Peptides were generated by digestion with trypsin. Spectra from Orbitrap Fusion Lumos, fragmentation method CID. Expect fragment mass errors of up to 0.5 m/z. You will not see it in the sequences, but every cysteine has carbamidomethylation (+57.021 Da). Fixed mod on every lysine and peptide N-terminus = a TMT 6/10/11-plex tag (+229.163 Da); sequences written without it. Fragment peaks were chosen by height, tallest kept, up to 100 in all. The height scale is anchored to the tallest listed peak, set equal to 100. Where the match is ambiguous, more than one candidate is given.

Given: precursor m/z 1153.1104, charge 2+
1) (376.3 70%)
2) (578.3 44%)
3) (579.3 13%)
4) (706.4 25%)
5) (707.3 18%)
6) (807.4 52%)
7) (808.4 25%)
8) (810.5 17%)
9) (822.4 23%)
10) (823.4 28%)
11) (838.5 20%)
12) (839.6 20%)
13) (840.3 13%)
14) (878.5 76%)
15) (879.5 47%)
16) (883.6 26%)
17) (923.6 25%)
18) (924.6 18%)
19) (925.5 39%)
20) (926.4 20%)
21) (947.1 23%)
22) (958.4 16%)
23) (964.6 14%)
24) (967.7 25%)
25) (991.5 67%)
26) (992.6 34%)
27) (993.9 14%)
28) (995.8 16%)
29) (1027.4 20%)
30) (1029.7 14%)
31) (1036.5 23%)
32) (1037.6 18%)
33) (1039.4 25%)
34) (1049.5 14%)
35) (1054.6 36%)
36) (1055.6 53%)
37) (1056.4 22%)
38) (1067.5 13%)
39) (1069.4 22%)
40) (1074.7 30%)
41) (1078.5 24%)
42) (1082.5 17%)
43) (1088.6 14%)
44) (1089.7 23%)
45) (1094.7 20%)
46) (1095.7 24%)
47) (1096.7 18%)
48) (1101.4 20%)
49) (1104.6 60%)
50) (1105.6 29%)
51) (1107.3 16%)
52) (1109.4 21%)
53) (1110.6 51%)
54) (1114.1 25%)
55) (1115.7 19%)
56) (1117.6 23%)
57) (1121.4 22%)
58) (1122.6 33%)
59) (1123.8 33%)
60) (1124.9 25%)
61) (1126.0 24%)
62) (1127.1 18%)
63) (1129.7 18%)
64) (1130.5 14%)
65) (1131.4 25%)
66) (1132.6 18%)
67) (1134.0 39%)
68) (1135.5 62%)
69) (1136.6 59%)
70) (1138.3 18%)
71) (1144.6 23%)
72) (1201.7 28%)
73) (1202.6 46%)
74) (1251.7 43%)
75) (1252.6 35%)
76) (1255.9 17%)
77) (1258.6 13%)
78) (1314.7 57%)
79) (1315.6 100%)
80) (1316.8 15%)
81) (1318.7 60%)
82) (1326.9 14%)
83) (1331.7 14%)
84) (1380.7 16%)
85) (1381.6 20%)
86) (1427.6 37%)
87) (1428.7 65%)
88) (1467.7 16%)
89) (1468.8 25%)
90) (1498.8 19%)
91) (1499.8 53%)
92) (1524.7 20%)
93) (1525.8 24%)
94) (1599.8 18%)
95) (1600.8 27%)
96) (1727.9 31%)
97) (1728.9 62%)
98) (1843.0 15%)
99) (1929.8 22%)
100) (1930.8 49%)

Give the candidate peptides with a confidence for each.
SFNPYSEFILATGSADK 99%

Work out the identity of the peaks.
376.3 is y1, 578.3 is b3, 579.3 is b3 M+1, 706.4 is y5, 807.4 is y6, 808.4 is y6 M+1, 810.5 is a5, 838.5 is b5, 878.5 is y7, 879.5 is y7 M+1, 925.5 is b6, 926.4 is b6 M+1, 991.5 is y8, 992.6 is y8 M+1, 1036.5 is b7-H2O, 1037.6 is b7-H2O M+1, 1054.6 is b7, 1104.6 is y9, 1105.6 is y9 M+1, 1201.7 is b8, 1251.7 is y10, 1252.6 is y10 M+1, 1314.7 is b9, 1380.7 is y11, 1427.6 is b10, 1467.7 is y12, 1498.8 is b11, 1599.8 is b12, 1727.9 is y14, 1929.8 is b16